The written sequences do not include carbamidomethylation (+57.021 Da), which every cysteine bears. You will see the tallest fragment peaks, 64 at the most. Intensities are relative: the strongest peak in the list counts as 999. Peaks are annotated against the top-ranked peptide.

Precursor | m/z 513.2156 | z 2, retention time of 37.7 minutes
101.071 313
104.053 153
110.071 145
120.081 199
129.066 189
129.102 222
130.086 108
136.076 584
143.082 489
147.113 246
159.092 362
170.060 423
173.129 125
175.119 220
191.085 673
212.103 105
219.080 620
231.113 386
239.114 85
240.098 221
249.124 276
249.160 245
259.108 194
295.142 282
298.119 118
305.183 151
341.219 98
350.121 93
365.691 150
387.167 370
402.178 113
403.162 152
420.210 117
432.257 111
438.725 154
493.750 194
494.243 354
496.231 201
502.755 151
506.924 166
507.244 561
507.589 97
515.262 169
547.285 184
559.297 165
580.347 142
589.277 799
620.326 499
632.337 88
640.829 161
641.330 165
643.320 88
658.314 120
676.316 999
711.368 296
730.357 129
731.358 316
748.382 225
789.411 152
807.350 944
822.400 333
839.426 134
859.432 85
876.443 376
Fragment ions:
175.119	y_1+
589.277	y_5+
295.142	y_5++
676.316	y_6+
807.350	y_7+
219.080	b_2+
350.121	b_3+
191.085	a_2+
387.167	SPMA internal
104.053	imm(M)
Candidate peptides: {"SMMSPMADR": "near certain"}
Modifications: none
Chemical formula: C39H68N12O14S3
Precursor error: +2.6 ppm
Share of listed intensity explained: 31%
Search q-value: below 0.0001
Neutral mass: 1024.417 Da
Order not shown by the fragments: S1-M2, P5-D8
Further peaks fit a co-eluting peptide: EFQLSDSAK (2+), giving y_1+ 147.113, y_3+ 305.183, y_4+ 420.210, y_5+ 507.244, y_6+ 620.326, y_7+ 748.382

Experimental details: Source species: Cricetulus griseus. Recorded for this sample: strain: CHO-K1GS (non-antibody producing); material: cell pellet; medium: CD FortiCHO with 4 mM L-glutamine; treatment: cycloheximide before harvest; dose: 100 µg/ml for 5 min; time: 96 h (exponential phase). Proteolysis was carried out with trypsin. MS2 spectra: HCD, acquired on Orbitrap Eclipse.